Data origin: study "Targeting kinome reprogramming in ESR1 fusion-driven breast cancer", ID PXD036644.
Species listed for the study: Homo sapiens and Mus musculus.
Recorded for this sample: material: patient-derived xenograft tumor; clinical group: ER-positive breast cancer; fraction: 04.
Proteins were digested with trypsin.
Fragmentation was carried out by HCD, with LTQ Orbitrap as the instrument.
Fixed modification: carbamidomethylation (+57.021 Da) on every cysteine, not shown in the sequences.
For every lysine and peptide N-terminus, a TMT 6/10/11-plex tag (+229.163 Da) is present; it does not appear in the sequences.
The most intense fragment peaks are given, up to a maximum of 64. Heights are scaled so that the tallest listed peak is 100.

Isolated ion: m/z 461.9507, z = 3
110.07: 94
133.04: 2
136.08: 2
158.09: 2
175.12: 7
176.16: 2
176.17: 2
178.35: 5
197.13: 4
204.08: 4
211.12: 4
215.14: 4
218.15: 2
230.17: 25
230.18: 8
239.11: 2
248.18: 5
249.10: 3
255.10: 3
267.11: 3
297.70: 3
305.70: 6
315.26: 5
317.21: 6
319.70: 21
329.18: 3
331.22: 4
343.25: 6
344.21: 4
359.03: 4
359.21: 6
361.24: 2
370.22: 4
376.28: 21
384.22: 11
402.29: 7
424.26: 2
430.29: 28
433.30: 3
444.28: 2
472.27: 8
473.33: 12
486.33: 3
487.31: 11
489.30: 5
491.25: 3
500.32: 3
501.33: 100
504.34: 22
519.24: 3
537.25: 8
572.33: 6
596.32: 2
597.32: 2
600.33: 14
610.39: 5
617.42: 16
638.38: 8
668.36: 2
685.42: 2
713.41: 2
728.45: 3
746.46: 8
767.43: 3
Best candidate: SLAHELQK 0.99
Monoisotopic mass: 1382.8287 Da
Error: +1.1 ppm
Cleavages seen: 7 of 7
Protein's organism: Homo sapiens
Specificity: one end was not made by the enzyme
Order not fixed by the main ion series: none
Matched peaks:
110.07: 94 <imm. H>
133.04: 2 <?>
136.08: 2 <?>
158.09: 2 <?>
175.12: 7 <?>
176.16: 2 <?>
176.17: 2 <?>
178.35: 5 <?>
197.13: 4 <?>
204.08: 4 <?>
211.12: 4 <?>
215.14: 4 <?>
218.15: 2 <?>
230.17: 25 <cleaved tag>
230.18: 8 <?>
239.11: 2 <internal HE-CO>
248.18: 5 <?>
249.10: 3 <internal HE-H2O>
255.10: 3 <?>
267.11: 3 <internal HE>
297.70: 3 <?>
305.70: 6 <?>
315.26: 5 <?>
317.21: 6 <b1>
319.70: 21 <b4 2+>
329.18: 3 <?>
331.22: 4 <?>
343.25: 6 <?>
344.21: 4 <?>
359.03: 4 <?>
359.21: 6 <?>
361.24: 2 <?>
370.22: 4 <?>
376.28: 21 <y1>
384.22: 11 <b5 2+>
402.29: 7 <a2>
424.26: 2 <?>
430.29: 28 <b2>
433.30: 3 <?>
444.28: 2 <?>
472.27: 8 <?>
473.33: 12 <a3>
486.33: 3 <y2-H2O>
487.31: 11 <y2-NH3>
489.30: 5 <?>
491.25: 3 <?>
500.32: 3 <?>
501.33: 100 <b3>
504.34: 22 <y2>
519.24: 3 <?>
537.25: 8 <?>
572.33: 6 <?>
596.32: 2 <?>
597.32: 2 <?>
600.33: 14 <?>
610.39: 5 <a4>
617.42: 16 <y3>
638.38: 8 <b4>
668.36: 2 <?>
685.42: 2 <?>
713.41: 2 <?>
728.45: 3 <y4-H2O>
746.46: 8 <y4>
767.43: 3 <b5>